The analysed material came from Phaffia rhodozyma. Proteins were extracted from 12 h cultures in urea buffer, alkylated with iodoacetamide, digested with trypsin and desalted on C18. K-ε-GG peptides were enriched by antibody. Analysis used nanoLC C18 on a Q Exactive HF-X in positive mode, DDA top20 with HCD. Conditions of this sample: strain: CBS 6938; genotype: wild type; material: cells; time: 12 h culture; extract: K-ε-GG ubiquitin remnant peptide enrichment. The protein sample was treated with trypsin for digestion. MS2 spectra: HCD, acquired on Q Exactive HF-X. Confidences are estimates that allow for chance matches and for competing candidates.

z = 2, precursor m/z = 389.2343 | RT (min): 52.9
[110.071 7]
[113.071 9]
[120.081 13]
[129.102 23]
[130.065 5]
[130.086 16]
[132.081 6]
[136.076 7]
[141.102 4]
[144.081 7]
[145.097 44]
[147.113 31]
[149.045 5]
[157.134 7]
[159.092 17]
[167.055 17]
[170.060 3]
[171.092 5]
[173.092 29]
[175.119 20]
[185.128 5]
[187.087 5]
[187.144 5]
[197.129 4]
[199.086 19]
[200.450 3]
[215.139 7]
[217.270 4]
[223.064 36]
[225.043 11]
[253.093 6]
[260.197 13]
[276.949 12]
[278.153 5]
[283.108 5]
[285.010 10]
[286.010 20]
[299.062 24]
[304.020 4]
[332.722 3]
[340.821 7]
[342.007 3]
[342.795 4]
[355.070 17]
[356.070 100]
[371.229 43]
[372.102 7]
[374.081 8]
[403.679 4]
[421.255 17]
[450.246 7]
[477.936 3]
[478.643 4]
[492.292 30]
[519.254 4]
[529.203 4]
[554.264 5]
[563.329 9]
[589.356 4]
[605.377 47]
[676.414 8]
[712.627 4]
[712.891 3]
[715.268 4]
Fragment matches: 175.119 is y1; 421.255 is y3; 492.292 is y4; 605.377 is y5; 676.414 is y6; 173.092 is b2; 145.097 is a2; 120.081 is F immonium
Proposed peptides:
  TALAFVR (very high)
Molecular formula: C36H60N10O9
Calculated monoisotopic mass: 776.4545 Da
Error: -0.5 ppm
Cleavages seen: 5 of 6
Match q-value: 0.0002
Source protein: Afadin/alpha-actinin-binding (A0A0F7SEI9)
Residues whose order the peaks leave open: F5-V6